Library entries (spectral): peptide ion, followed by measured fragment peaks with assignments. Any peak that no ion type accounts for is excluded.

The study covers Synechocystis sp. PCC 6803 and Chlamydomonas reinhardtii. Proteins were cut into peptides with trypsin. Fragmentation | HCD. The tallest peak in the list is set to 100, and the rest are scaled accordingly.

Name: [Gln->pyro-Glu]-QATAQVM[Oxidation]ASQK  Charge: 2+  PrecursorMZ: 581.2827
129.102 21 y1-H2O
145.097 30 internal AT-CO
147.112 18 y1
173.092 26 internal AT
183.076 19 b2
200.102 18 internal AQ
247.110 12 internal VM[Oxidation]
256.129 15 a3
266.113 32 b3-H2O
275.170 14 y2
284.123 93 b3
290.642 10 y5 2+
301.149 9 internal TAQ
327.165 25 a4
337.150 32 b4-H2O
355.161 42 b4
362.202 46 y3
372.185 10 internal ATAQ
395.199 17 y7-H2O 2+
433.239 35 y4
483.219 12 b5
516.276 39 y5-CH4SO
615.345 41 y6-CH4SO
679.342 100 y6
743.403 36 y7-CH4SO
790.372 51 y7-NH3
807.399 54 y7
814.437 14 y8-CH4SO
Confidence: very strong

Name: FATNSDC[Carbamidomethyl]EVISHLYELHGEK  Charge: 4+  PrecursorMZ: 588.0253
120.081 100 imm F
147.113 14 y1
191.118 38 a2
201.124 12 internal IS
219.113 18 b2
225.098 16 internal SH
333.177 14 y3
563.286 13 y9 2+
563.787 15 y9 2+ isotope
583.316 10 y5
606.803 41 y10 2+
663.345 28 y11 2+
712.878 30 y12 2+
777.404 17 y13 2+
857.420 15 y14 2+
875.425 30 y7
988.503 20 y8
1212.603 22 y10
Confidence: very strong